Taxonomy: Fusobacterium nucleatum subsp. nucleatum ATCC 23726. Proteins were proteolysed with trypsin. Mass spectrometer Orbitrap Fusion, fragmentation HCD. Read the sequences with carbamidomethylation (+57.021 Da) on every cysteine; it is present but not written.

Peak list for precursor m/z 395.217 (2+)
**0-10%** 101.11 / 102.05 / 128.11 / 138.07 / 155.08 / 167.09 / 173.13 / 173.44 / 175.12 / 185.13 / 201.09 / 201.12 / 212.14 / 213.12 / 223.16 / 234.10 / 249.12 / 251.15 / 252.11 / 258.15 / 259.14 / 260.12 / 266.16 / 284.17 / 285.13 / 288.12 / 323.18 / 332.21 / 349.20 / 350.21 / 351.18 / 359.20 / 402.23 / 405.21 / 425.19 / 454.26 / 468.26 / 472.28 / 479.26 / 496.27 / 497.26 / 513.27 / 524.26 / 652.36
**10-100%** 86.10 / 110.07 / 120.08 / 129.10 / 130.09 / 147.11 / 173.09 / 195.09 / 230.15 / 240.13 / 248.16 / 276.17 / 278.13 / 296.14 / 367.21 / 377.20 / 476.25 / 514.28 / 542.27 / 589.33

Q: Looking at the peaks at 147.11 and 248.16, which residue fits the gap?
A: The separation is 101.05, consistent with threonine (T) at residue mass 101.05.

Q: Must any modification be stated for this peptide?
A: None to report.

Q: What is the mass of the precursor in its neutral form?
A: It is 788.419 Da, since (m/z − 1.00728) × 2 gives that value.

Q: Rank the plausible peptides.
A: HGTVFTK
Reliability: 95%

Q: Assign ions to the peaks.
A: immonium K = 101.11 | immonium H = 110.07 | immonium F = 120.08 | y1-H2O = 129.10 | y1-NH3 = 130.09 | y1 = 147.11 | a2 = 167.09 | int. TV-CO = 173.13 | b2 = 195.09 | int. TV = 201.12 | y2-H2O = 230.15 | int. GTV-H2O = 240.13 | y2 = 248.16 | int. FT = 249.12 | int. GTV = 258.15 | b3-H2O = 278.13 | b3 = 296.14 | a5 = 514.28 | b5-H2O = 524.26 | b5 = 542.27 | y6 = 652.36